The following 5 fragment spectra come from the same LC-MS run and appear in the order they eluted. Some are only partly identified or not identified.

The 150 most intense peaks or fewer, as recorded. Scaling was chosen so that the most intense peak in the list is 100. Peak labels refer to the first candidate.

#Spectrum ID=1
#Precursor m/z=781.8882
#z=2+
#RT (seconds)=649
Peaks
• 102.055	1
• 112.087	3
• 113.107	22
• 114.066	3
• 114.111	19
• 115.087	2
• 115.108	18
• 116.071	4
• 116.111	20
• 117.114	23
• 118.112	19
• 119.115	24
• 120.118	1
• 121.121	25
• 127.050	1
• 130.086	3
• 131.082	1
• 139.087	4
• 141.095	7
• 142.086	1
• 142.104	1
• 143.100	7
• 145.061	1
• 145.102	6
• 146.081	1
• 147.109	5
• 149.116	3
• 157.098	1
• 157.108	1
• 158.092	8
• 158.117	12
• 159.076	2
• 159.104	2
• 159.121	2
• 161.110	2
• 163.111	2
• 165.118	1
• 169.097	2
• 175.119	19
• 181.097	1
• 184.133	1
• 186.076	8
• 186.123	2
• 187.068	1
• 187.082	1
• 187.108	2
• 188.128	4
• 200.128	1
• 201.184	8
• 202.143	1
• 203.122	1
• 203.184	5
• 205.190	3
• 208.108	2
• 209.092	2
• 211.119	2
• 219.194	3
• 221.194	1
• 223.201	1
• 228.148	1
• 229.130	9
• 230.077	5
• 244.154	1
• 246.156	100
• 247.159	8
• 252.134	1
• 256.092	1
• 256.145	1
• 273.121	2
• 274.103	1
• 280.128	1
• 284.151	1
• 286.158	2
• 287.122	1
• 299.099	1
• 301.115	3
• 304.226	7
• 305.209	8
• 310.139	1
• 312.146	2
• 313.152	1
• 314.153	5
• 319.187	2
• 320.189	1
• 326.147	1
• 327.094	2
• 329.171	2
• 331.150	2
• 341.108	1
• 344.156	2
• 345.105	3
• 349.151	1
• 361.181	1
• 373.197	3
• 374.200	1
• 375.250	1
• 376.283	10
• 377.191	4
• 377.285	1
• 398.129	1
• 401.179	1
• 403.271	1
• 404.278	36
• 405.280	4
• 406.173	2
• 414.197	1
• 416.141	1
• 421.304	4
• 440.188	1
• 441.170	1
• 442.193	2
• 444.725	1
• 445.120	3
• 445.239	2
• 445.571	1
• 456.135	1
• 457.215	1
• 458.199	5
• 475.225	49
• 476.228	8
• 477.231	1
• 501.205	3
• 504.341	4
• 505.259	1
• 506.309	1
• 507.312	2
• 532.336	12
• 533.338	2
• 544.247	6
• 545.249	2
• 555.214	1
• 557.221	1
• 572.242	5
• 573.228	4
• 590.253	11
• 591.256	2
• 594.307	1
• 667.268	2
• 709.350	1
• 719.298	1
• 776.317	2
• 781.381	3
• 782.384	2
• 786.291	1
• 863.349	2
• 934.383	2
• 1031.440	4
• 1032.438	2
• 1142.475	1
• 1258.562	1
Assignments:
| m/z | ion |
|---|---|
| 175.119 | y1 |
| 246.156 | y2 |
| 361.181 | y3 |
| 475.225 | y5 |
| 590.253 | y6 |
| 719.298 | y7 |
| 776.317 | y8 |
| 863.349 | y9 |
| 934.383 | y10 |
| 1031.440 | y11 |
| 404.278 | b1 |
| 532.336 | b2 |
| 157.108 | y1-H2O |
| 158.092 | y1-NH3 |
| 228.148 | y2-H2O |
| 229.130 | y2-NH3 |
| 344.156 | y3-NH3 |
| 401.179 | y4-NH3 |
| 457.215 | y5-H2O |
| 458.199 | y5-NH3 |
| 572.242 | y6-H2O |
| 573.228 | y6-NH3 |
| 1142.475 | y12-NH3 |
| 376.283 | a1 |
| 504.341 | a2 |
| 127.050 | internal SG-H2O |
| 131.082 | internal AS-CO |
| 145.061 | internal SG |
| 159.076 | internal AS |
| 169.097 | internal PA |
| 187.068 | internal GE |
| 230.077 | internal N(+0.98)GG |
| 256.092 | internal SGE-H2O |
| 274.103 | internal SGE |
| 301.115 | internal GGDA |
| 313.152 | internal PASG |
| 345.105 | internal N(+0.98)GGD |
| 442.193 | internal PASGE |
| 557.221 | internal PASGEN(+0.98) |
| 102.055 | imm. E |
| 112.087 | imm. R-NH3 |
| 305.209 | whole tag |
| 113.107 | reporter |
| 114.111 | reporter |
| 115.108 | reporter |
| 116.111 | reporter |
| 117.114 | reporter |
| 118.112 | reporter |
| 119.115 | reporter |
| 120.118 | reporter |
| 121.121 | reporter |
| 247.159 | y2 isotope |
| 377.285 | a1 isotope |
| 405.280 | b1 isotope |
| 476.228 | y5 isotope |
| 477.231 | y5 2nd isotope |
| 533.338 | b2 isotope |
| 591.256 | y6 isotope |
| 1032.438 | y11 isotope |
Sequence: (+304.21)-VQPASGEN(+0.98)GGDAR (prob. 0.99)

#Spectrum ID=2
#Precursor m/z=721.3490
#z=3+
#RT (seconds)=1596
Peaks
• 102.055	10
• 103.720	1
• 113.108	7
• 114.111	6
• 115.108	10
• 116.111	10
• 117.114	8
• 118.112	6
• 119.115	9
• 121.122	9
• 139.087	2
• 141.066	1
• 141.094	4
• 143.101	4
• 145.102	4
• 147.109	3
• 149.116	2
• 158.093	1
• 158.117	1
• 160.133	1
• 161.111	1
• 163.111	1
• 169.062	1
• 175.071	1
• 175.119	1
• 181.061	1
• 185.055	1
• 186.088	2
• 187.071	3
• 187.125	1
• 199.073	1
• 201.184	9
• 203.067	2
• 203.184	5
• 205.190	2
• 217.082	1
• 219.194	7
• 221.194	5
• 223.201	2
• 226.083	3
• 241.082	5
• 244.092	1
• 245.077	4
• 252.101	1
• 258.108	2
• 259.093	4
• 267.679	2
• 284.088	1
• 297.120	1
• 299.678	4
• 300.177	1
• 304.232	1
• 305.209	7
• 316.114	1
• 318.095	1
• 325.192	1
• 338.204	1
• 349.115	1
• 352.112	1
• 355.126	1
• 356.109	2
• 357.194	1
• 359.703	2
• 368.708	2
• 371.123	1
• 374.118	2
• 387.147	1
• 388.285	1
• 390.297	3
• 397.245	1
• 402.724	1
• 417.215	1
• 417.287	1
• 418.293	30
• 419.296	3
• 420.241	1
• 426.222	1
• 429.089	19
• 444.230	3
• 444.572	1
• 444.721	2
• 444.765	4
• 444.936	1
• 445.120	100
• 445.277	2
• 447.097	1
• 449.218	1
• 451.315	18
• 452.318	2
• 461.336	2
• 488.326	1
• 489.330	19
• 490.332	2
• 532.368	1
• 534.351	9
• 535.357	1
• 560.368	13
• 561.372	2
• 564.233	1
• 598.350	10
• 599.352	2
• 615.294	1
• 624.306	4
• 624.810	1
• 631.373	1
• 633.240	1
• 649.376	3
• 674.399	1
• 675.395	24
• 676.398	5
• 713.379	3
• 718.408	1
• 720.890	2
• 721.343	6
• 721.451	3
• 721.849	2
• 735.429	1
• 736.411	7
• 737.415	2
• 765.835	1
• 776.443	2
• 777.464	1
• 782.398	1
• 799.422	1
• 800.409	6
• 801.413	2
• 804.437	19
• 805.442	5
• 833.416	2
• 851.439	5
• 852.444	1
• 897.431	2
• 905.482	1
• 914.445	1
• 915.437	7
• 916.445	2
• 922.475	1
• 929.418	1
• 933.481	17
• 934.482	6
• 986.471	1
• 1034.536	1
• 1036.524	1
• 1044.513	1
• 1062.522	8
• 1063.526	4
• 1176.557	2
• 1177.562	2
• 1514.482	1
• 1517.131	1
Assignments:
| m/z | ion |
|---|---|
| 451.315 | y1 |
| 598.350 | y2 |
| 299.678 | y2^2+ |
| 713.379 | y3 |
| 357.194 | y3^2+ |
| 800.409 | y4 |
| 915.437 | y5 |
| 986.471 | y6 |
| 418.293 | b1 |
| 489.330 | b2 |
| 560.368 | b3 |
| 675.395 | b4 |
| 804.437 | b5 |
| 933.481 | b6 |
| 1062.522 | b7 |
| 1176.557 | b8 |
| 534.351 | y2-CH4SO |
| 267.679 | y2-CH4SO^2+ |
| 649.376 | y3-CH4SO |
| 325.192 | y3-CH4SO^2+ |
| 736.411 | y4-CH4SO |
| 782.398 | y4-H2O |
| 851.439 | y5-CH4SO |
| 897.431 | y5-H2O |
| 449.218 | y5-H2O^2+ |
| 922.475 | y6-CH4SO |
| 1036.524 | y7-CH4SO |
| 1044.513 | b7-H2O |
| 390.297 | a1 |
| 461.336 | a2 |
| 532.368 | a3 |
| 776.443 | a5 |
| 905.482 | a6 |
| 1034.536 | a7 |
| 721.343 | precursor^3+ |
| 258.108 | internal AAD |
| 316.114 | internal ADE |
| 318.095 | internal DSN(+0.98) |
| 356.109 | internal DEE-H2O |
| 374.118 | internal DEE |
| 387.147 | internal AADE |
| 102.055 | imm. E |
| 305.209 | whole tag |
| 113.108 | reporter |
| 114.111 | reporter |
| 115.108 | reporter |
| 116.111 | reporter |
| 117.114 | reporter |
| 118.112 | reporter |
| 119.115 | reporter |
| 121.122 | reporter |
| 300.177 | y2^2+ isotope |
| 419.296 | b1 isotope |
| 452.318 | y1 isotope |
| 490.332 | b2 isotope |
| 535.357 | y2-CH4SO isotope |
| 561.372 | b3 isotope |
| 599.352 | y2 isotope |
| 676.398 | b4 isotope |
| 737.415 | y4-CH4SO isotope |
| 801.413 | y4 isotope |
| 805.442 | b5 isotope |
| 852.444 | y5-CH4SO isotope |
| 916.445 | y5 isotope |
| 934.482 | b6 isotope |
| 1063.526 | b7 isotope |
| 1177.562 | b8 isotope |
Sequence: (+304.21)-LAADEEENADSN(+0.98)M(+15.99)K(+304.21) (prob. 0.99)

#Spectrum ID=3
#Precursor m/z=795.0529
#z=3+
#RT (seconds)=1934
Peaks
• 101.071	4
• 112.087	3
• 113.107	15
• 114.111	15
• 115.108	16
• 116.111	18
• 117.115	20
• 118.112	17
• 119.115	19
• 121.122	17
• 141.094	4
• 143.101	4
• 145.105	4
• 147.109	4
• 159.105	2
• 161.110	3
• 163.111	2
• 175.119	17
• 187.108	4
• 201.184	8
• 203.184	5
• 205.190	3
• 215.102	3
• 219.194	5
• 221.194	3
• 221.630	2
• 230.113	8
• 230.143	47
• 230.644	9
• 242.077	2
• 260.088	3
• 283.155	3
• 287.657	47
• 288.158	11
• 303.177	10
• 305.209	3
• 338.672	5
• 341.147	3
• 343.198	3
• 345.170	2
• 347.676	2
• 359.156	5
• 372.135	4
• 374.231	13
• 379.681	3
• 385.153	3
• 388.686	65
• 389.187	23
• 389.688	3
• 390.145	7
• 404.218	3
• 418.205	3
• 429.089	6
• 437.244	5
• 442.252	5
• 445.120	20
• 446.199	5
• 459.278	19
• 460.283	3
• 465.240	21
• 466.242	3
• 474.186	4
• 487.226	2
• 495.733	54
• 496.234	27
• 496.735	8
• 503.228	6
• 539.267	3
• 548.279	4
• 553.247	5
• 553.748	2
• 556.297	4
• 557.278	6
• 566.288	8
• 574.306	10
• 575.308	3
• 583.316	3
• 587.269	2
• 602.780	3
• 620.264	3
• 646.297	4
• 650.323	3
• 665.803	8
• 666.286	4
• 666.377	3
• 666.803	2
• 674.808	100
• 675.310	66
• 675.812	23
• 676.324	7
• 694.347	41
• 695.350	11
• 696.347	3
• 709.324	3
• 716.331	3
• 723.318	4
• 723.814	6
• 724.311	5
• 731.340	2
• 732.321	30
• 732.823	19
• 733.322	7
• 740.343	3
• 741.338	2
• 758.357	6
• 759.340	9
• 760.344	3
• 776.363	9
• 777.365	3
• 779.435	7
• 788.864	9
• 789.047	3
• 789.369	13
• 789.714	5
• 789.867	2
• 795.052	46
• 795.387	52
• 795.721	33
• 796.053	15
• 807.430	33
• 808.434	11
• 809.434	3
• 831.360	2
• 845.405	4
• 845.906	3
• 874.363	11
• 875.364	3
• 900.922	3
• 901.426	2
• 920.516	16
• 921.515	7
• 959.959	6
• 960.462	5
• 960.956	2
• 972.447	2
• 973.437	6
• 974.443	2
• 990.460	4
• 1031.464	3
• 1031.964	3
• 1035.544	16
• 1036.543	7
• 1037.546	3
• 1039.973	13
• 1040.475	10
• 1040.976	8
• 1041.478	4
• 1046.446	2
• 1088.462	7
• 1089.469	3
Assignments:
| m/z | ion |
|---|---|
| 175.119 | y1 |
| 303.177 | y2 |
| 459.278 | y3 |
| 230.143 | y3^2+ |
| 574.306 | y4 |
| 287.657 | y4^2+ |
| 345.170 | y5^2+ |
| 776.363 | y6 |
| 388.686 | y6^2+ |
| 446.199 | y7^2+ |
| 990.460 | y8 |
| 495.733 | y8^2+ |
| 553.247 | y9^2+ |
| 602.780 | y10^2+ |
| 646.297 | y11^2+ |
| 674.808 | y12^2+ |
| 732.321 | y13^2+ |
| 788.864 | y14^2+ |
| 845.405 | y15^2+ |
| 959.959 | y17^2+ |
| 465.240 | b1 |
| 566.288 | b2 |
| 694.347 | b3 |
| 807.430 | b4 |
| 920.516 | b5 |
| 1035.544 | b6 |
| 442.252 | y3-NH3 |
| 221.630 | y3-NH3^2+ |
| 556.297 | y4-H2O |
| 557.278 | y4-NH3 |
| 758.357 | y6-H2O |
| 759.340 | y6-NH3 |
| 379.681 | y6-H2O^2+ |
| 874.363 | y7-NH3 |
| 972.447 | y8-H2O |
| 973.437 | y8-NH3 |
| 1088.462 | y9-NH3 |
| 665.803 | y12-H2O^2+ |
| 723.318 | y13-H2O^2+ |
| 723.814 | y13-NH3^2+ |
| 900.922 | y16-NH3^2+ |
| 548.279 | b2-H2O |
| 437.244 | a1 |
| 779.435 | a4 |
| 789.047 | precursor-H2O^3+ |
| 795.052 | precursor^3+ |
| 187.108 | internal SV |
| 215.102 | internal VD |
| 230.113 | internal TQ |
| 242.077 | internal N(+0.98)GS-H2O |
| 260.088 | internal N(+0.98)GS |
| 343.198 | internal TQI |
| 359.156 | internal N(+0.98)GSV |
| 474.186 | internal SDDR |
| 101.071 | imm. Q |
| 112.087 | imm. R-NH3 |
| 305.209 | whole tag |
| 113.107 | reporter |
| 114.111 | reporter |
| 115.108 | reporter |
| 116.111 | reporter |
| 117.115 | reporter |
| 118.112 | reporter |
| 119.115 | reporter |
| 121.122 | reporter |
| 230.644 | y3^2+ isotope |
| 288.158 | y4^2+ isotope |
| 389.187 | y6^2+ isotope |
| 389.688 | y6^2+ 2nd isotope |
| 460.283 | y3 isotope |
| 466.242 | b1 isotope |
| 496.234 | y8^2+ isotope |
| 496.735 | y8^2+ 2nd isotope |
| 553.748 | y9^2+ isotope |
| 575.308 | y4 isotope |
| 675.310 | y12^2+ isotope |
| 675.812 | y12^2+ 2nd isotope |
| 676.324 | y12^2+ 3rd isotope |
| 695.350 | b3 isotope |
| 696.347 | b3 2nd isotope |
| 724.311 | y13-NH3^2+ isotope |
| 732.823 | y13^2+ isotope |
| 733.322 | y13^2+ 2nd isotope |
| 760.344 | y6-NH3 isotope |
| 777.365 | y6 isotope |
| 789.369 | y14^2+ isotope |
| 789.867 | y14^2+ 2nd isotope |
| 795.387 | precursor^3+ isotope |
| 795.721 | precursor^3+ 2nd isotope |
| 796.053 | precursor^3+ 3rd isotope |
| 808.434 | b4 isotope |
| 809.434 | b4 2nd isotope |
| 845.906 | y15^2+ isotope |
| 875.364 | y7-NH3 isotope |
| 901.426 | y16-NH3^2+ isotope |
| 921.515 | b5 isotope |
| 960.462 | y17^2+ isotope |
| 960.956 | y17^2+ 2nd isotope |
| 974.443 | y8-NH3 isotope |
| 1036.543 | b6 isotope |
| 1037.546 | b6 2nd isotope |
| 1089.469 | y9-NH3 isotope |
Sequence: (+304.21)-C(+57.02)TQIIN(+0.98)GSVDVDSDDRQR (prob. 0.99)

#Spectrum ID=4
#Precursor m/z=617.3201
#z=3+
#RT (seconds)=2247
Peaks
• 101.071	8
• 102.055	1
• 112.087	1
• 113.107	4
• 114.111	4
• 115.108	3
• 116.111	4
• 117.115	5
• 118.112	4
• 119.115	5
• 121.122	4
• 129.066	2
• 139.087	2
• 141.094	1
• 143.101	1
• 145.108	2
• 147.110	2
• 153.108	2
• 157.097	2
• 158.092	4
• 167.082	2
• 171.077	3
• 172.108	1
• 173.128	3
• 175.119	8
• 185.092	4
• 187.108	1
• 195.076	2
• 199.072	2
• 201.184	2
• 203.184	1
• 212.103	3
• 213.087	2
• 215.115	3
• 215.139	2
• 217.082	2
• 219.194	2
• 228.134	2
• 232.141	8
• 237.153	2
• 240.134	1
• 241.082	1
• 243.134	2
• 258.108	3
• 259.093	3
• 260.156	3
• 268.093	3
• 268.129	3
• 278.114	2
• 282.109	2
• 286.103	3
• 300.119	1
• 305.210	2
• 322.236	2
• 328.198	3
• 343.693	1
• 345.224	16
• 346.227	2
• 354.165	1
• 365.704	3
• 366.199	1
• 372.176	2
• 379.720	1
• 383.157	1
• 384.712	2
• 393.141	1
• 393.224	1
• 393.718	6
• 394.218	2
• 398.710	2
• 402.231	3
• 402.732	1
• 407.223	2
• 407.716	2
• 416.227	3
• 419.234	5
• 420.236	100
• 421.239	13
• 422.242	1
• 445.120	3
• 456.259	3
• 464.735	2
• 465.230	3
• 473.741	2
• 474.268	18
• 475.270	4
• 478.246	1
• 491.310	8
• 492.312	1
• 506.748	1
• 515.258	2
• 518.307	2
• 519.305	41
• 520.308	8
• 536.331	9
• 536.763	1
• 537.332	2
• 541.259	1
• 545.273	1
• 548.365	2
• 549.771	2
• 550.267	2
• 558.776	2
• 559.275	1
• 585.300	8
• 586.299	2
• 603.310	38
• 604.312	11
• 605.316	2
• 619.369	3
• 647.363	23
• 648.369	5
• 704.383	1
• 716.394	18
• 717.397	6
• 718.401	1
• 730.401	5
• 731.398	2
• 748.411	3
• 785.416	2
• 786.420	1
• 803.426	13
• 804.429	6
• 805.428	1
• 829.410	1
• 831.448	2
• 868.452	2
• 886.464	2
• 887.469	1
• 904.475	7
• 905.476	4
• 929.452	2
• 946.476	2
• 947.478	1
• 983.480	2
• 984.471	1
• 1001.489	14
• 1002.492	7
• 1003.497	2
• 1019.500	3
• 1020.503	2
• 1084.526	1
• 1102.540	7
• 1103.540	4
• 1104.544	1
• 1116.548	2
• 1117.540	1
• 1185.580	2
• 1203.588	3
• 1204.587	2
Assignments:
| m/z | ion |
|---|---|
| 175.119 | y1 |
| 232.141 | y2 |
| 345.224 | y3 |
| 474.268 | y4 |
| 603.310 | y5 |
| 716.394 | y6 |
| 803.426 | y7 |
| 904.475 | y8 |
| 1001.489 | y9 |
| 1102.540 | y10 |
| 1203.588 | y11 |
| 420.236 | b1 |
| 519.305 | b2 |
| 647.363 | b3 |
| 748.411 | b4 |
| 946.476 | b6 |
| 158.092 | y1-NH3 |
| 215.115 | y2-NH3 |
| 328.198 | y3-NH3 |
| 456.259 | y4-H2O |
| 585.300 | y5-H2O |
| 785.416 | y7-H2O |
| 886.464 | y8-H2O |
| 983.480 | y9-H2O |
| 984.471 | y9-NH3 |
| 1084.526 | y10-H2O |
| 1185.580 | y11-H2O |
| 730.401 | b4-H2O |
| 831.448 | b5-H2O |
| 929.452 | b6-NH3 |
| 1116.548 | b8-H2O |
| 491.310 | a2 |
| 619.369 | a3 |
| 171.077 | internal TD(-18.01)-CO |
| 199.072 | internal TD(-18.01) |
| 215.139 | internal IE-CO |
| 228.134 | internal VQ |
| 241.082 | internal EE-H2O |
| 243.134 | internal IE |
| 259.093 | internal EE |
| 268.093 | internal D(-18.01)TS-H2O |
| 282.109 | internal TTD(-18.01)-H2O |
| 286.103 | internal D(-18.01)TS |
| 300.119 | internal TTD(-18.01) |
| 354.165 | internal IEE-H2O |
| 372.176 | internal IEE |
| 101.071 | imm. Q |
| 102.055 | imm. E |
| 112.087 | imm. R-NH3 |
| 305.210 | whole tag |
| 113.107 | reporter |
| 114.111 | reporter |
| 115.108 | reporter |
| 116.111 | reporter |
| 117.115 | reporter |
| 118.112 | reporter |
| 119.115 | reporter |
| 121.122 | reporter |
| 346.227 | y3 isotope |
| 421.239 | b1 isotope |
| 422.242 | b1 2nd isotope |
| 475.270 | y4 isotope |
| 492.312 | a2 isotope |
| 520.308 | b2 isotope |
| 586.299 | y5-H2O isotope |
| 604.312 | y5 isotope |
| 605.316 | y5 2nd isotope |
| 648.369 | b3 isotope |
| 717.397 | y6 isotope |
| 718.401 | y6 2nd isotope |
| 731.398 | b4-H2O isotope |
| 786.420 | y7-H2O isotope |
| 804.429 | y7 isotope |
| 805.428 | y7 2nd isotope |
| 887.469 | y8-H2O isotope |
| 905.476 | y8 isotope |
| 947.478 | b6 isotope |
| 1002.492 | y9 isotope |
| 1003.497 | y9 2nd isotope |
| 1103.540 | y10 isotope |
| 1104.544 | y10 2nd isotope |
| 1117.540 | b8-H2O isotope |
| 1204.587 | y11 isotope |
Sequence: (+304.21)-DVQTTD(-18.01)TSIEELGR (prob. 0.55) or (+304.21)-DVQTT(-18.01)DTSIEELGR (prob. 0.30) or another sequence or form (prob. 0.15)
The site of the modification is ambiguous.

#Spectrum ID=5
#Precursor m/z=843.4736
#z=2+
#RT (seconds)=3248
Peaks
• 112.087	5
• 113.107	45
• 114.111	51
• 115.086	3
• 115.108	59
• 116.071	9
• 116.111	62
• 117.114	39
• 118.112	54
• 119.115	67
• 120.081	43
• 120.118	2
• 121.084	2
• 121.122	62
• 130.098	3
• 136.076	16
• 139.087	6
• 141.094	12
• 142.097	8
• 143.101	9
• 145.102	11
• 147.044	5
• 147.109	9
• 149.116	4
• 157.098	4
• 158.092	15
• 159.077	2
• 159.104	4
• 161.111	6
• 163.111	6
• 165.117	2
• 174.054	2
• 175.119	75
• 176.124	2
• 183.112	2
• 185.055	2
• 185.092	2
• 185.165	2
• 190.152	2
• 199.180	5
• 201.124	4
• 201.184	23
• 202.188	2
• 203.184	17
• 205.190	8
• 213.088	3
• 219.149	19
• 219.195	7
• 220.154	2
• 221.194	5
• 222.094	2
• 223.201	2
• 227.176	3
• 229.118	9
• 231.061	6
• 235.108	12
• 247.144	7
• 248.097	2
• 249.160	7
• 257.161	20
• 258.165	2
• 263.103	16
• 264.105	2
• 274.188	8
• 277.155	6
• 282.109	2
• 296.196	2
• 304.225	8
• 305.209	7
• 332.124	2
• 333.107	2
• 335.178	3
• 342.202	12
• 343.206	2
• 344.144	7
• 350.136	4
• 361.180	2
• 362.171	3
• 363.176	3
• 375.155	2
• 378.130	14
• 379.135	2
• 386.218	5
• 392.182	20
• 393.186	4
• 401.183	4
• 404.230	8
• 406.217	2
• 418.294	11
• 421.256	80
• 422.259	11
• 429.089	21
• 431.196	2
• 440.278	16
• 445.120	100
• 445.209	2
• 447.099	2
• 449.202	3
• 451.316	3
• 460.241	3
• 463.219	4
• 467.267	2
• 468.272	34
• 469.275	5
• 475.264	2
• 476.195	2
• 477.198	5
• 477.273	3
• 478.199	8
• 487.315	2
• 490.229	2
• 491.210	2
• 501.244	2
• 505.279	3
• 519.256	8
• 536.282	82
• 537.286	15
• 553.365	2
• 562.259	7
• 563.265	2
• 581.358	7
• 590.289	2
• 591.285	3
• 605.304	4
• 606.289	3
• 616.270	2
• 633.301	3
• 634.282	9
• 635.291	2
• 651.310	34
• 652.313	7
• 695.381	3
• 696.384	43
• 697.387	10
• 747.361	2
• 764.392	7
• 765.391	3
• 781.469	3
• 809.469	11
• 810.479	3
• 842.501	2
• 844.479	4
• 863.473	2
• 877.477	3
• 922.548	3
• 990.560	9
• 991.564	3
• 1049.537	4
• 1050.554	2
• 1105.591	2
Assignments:
| m/z | ion |
|---|---|
| 175.119 | y1 |
| 274.188 | y2 |
| 421.256 | y3 |
| 536.282 | y4 |
| 651.310 | y5 |
| 764.392 | y6 |
| 877.477 | y7 |
| 990.560 | y8 |
| 1105.591 | y9 |
| 468.272 | b1 |
| 581.358 | b2 |
| 696.384 | b3 |
| 809.469 | b4 |
| 922.548 | b5 |
| 158.092 | y1-NH3 |
| 257.161 | y2-NH3 |
| 404.230 | y3-NH3 |
| 519.256 | y4-NH3 |
| 633.301 | y5-H2O |
| 634.282 | y5-NH3 |
| 747.361 | y6-NH3 |
| 440.278 | a1 |
| 553.365 | a2 |
| 781.469 | a4 |
| 199.180 | internal LI-CO |
| 201.124 | internal LD-CO |
| 219.149 | internal FV-CO |
| 227.176 | internal LI |
| 229.118 | internal LD |
| 231.061 | internal N(+0.98)D |
| 235.108 | internal DF-CO |
| 247.144 | internal FV |
| 263.103 | internal DF |
| 342.202 | internal LDL |
| 344.144 | internal LN(+0.98)D |
| 362.171 | internal DFV |
| 378.130 | internal N(+0.98)DF |
| 477.198 | internal N(+0.98)DFV |
| 491.210 | internal LN(+0.98)DF |
| 112.087 | imm. R-NH3 |
| 136.076 | imm. Y |
| 305.209 | whole tag |
| 113.107 | reporter |
| 114.111 | reporter |
| 115.108 | reporter |
| 116.111 | reporter |
| 117.114 | reporter |
| 118.112 | reporter |
| 119.115 | reporter |
| 120.118 | reporter |
| 121.122 | reporter |
| 176.124 | y1 isotope |
| 220.154 | internal FV-CO isotope |
| 258.165 | y2-NH3 isotope |
| 264.105 | internal DF isotope |
| 343.206 | internal LDL isotope |
| 379.135 | internal N(+0.98)DF isotope |
| 422.259 | y3 isotope |
| 469.275 | b1 isotope |
| 537.286 | y4 isotope |
| 635.291 | y5-NH3 isotope |
| 652.313 | y5 isotope |
| 697.387 | b3 isotope |
| 765.391 | y6 isotope |
| 810.479 | b4 isotope |
| 991.564 | y8 isotope |
Sequence: (+304.21)-YLDLILN(+0.98)DFVR (prob. 0.99)

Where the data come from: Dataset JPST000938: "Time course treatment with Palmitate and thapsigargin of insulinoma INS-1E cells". In terms of species, the sample is from Rattus rattus. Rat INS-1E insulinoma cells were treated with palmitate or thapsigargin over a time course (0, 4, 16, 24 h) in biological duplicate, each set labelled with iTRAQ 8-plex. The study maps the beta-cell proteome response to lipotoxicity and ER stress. Sample details: material: INS-1E insulinoma cells; strain: INS-1E. Digestion was done with trypsin. Fragment spectra were generated by HCD and measured on LTQ Orbitrap Velos.